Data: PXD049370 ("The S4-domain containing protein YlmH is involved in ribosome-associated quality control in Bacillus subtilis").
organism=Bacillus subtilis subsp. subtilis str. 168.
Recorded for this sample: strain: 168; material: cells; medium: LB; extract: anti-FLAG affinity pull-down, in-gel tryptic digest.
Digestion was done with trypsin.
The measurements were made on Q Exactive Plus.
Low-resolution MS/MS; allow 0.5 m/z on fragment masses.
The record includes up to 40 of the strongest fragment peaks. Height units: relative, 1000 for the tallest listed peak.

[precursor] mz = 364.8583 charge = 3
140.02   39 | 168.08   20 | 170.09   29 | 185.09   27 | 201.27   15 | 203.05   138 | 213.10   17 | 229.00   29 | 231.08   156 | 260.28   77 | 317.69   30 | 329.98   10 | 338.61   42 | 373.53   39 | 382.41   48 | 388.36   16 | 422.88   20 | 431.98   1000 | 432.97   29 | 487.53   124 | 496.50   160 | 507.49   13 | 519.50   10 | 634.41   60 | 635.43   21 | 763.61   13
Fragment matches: a2 203.05, b2 231.08, y4^2 260.28, y5^2 317.69, y6^2 382.41, y7^2 431.98, y8-H2O^2 487.53, y8^2 496.50, y5 634.41, y5+i 635.43
Leading candidate: TEVEDMLKK 0.99
Modified residues: none
Theoretical neutral mass: 1091.5533 Da
Precursor error: -0.2 ppm
Bond coverage: 5 of 8
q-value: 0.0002
From protein: Cell wall-associated protease (wprA, P54423)
Species: Bacillus subtilis